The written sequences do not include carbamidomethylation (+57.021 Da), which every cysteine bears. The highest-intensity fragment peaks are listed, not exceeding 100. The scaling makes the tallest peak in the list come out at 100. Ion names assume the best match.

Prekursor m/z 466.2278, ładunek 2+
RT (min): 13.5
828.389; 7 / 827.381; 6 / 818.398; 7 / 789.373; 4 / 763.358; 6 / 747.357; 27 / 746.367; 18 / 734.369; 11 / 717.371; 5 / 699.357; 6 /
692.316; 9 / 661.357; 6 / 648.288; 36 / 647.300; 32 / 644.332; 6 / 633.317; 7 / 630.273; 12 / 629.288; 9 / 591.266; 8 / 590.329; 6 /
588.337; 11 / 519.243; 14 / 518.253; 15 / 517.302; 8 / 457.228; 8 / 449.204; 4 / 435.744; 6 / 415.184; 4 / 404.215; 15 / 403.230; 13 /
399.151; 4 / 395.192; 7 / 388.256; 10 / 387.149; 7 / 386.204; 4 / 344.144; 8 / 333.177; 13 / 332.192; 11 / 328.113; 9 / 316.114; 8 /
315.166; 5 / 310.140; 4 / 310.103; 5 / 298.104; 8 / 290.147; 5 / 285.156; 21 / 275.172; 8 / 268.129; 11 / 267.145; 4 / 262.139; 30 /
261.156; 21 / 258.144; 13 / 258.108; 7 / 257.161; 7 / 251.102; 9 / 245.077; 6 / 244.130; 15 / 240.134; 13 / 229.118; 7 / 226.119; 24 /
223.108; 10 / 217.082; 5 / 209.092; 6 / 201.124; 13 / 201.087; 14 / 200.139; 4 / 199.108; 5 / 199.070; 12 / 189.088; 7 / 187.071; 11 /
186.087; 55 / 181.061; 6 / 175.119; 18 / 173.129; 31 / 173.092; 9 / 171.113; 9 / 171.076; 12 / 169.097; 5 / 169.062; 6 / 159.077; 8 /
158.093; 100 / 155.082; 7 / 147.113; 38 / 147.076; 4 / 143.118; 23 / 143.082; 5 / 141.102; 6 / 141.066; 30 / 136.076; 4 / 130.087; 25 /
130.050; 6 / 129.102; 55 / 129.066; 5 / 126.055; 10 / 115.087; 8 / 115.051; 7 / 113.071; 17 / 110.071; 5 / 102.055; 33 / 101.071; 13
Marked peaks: 147.11 -> y1 +K; 261.16 -> y2 +N; 332.19 -> y3 +A; 403.23 -> y4 +A; 518.25 -> y5 +D; 647.30 -> y6 +E; 746.37 -> y7 +V; 186.09 -> b2 +NA; 285.16 -> b3 +V; 129.10 -> y1-H2O; 130.09 -> y1-NH3; 244.13 -> y2-NH3; 315.17 -> y3-NH3; 386.20 -> y4-NH3; 629.29 -> y6-H2O; 630.27 -> y6-NH3; 169.06 -> b2-NH3; 267.15 -> b3-H2O; 268.13 -> b3-NH3; 158.09 -> a2; 257.16 -> a3; 258.11 -> DAA internal; 298.10 -> EDA-H2O internal; 316.11 -> EDA internal; 344.14 -> VED internal; 387.15 -> EDAA internal; 415.18 -> AVED internal; 102.06 -> immonium E
First choice: NAVEDAANK - confident, 99%
Elemental formula: C37H62N12O16 | Calculated mass: 930.4407 Da | Precursor error: +0.4 ppm | Protein's organism: Chlorella vulgaris

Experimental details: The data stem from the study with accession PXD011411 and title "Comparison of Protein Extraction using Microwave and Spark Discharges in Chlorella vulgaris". Sample from Chlorella vulgaris. Recorded for this sample: material: whole cells; treatment: spark discharge; extract: pellet; time: directly processed. The peptides result from digestion with trypsin. Precursors were fragmented using HCD; instrument: Q Exactive.